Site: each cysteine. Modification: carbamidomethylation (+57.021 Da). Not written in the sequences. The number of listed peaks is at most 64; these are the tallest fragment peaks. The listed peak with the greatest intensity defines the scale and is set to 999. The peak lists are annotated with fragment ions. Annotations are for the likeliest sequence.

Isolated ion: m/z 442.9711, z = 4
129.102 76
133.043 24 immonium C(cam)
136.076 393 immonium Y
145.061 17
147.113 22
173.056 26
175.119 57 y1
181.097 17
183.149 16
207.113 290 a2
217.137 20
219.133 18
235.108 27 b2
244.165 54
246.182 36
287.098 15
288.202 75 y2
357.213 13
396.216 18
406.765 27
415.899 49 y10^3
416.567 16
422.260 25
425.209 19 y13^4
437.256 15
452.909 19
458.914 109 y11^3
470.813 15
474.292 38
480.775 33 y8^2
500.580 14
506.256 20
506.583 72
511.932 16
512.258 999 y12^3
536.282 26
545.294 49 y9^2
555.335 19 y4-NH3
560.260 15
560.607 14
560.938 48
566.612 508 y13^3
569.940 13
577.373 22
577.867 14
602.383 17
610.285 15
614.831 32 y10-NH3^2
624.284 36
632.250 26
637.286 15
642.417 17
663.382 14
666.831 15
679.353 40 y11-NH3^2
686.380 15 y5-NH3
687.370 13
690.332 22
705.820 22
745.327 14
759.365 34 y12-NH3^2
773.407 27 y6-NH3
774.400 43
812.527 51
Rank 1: AYCERQ(deam)GLSMRQIR
Conf.: 0.75
Runners-up: AYCERQGLSMRQ(deam)IR, 0.25
The doubt is over which residue is modified.

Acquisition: The specimen is from Homo sapiens. Recorded for this sample: strain: U2OS; treatment: hydroxyurea; time: 2 h; extract: His10-SUMO-2 conjugate purification (denaturing). Protease used: trypsin. Dissociation method: HCD.